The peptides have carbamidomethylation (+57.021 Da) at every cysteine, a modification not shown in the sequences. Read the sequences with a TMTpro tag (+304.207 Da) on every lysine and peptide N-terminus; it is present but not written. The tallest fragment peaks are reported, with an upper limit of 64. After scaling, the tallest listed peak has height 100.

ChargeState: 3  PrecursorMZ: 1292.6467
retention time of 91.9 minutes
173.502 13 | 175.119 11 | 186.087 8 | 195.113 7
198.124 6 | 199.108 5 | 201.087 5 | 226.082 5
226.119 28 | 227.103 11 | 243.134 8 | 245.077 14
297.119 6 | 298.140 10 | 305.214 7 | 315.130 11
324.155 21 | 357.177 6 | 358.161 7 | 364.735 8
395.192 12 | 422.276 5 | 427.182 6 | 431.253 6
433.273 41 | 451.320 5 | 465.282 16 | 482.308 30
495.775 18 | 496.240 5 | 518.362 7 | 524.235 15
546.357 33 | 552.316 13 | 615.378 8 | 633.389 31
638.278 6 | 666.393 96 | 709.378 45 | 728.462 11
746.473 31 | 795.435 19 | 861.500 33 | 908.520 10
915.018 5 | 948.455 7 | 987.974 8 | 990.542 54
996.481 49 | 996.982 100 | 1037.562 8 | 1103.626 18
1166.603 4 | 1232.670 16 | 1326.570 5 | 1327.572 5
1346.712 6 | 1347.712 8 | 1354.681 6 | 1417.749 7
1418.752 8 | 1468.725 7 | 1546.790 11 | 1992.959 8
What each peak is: 175.119 (y1) | 482.308 (y4) | 666.393 (y6) | 795.435 (y7) | 908.520 (y8) | 1037.562 (y9) | 1166.603 (y10) | 1354.681 (y12) | 1468.725 (y13) | 996.481 (y18(2+)) | 433.273 (b1) | 546.357 (b2) | 633.389 (b3) | 746.473 (b4) | 861.500 (b5) | 990.542 (b6) | 1103.626 (b7) | 1232.670 (b8) | 1346.712 (b9) | 1417.749 (b10) | 1546.790 (b11) | 465.282 (y4-NH3) | 552.316 (y5-NH3) | 987.974 (y18-NH3(2+)) | 615.378 (b3-H2O) | 728.462 (b4-H2O) | 518.362 (a2) | 186.087 (int NA) | 195.113 (int PP) | 198.124 (int PQ-CO) | 199.108 (int PE-CO) | 201.087 (int AE) | 226.119 (int PQ) | 227.103 (int PE) | 243.134 (int EL) | 245.077 (int DE) | 297.119 (int ENA-H2O) | 298.140 (int PEA) | 315.130 (int ENA) | 324.155 (int PPE) | 357.177 (int LEN) | 358.161 (int IDE) | 395.192 (int PPEA) | 427.182 (int PEAE) | 524.235 (int PPEAE) | 638.278 (int PPEAEN) | 305.214 (whole tag) | 996.982 (y18(2+) iso1) | 1347.712 (b9 iso1) | 1418.752 (b10 iso1)
Candidate sequences:
  QISIDELENAELPQPPEAENSTEELEPSPPLR (99%)
Mods: only the fixed ones; Formula: C161[13C]7H268N40[15N]2O62; Theoretical neutral mass: 3874.9285 Da; Precursor error: -2.6 ppm; Intensity explained: 87%; Backbone bonds with an ion: 21 of 31; Order taken from the database: L12-Q14, P15-E19, S21-T22, P27-S28, P29-L31

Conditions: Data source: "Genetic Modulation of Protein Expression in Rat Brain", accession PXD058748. The sample under study is from Rattus norvegicus. Sample details: material: whole brain. Proteins were cut into peptides with trypsin. MS2 spectra: HCD, acquired on Orbitrap Fusion.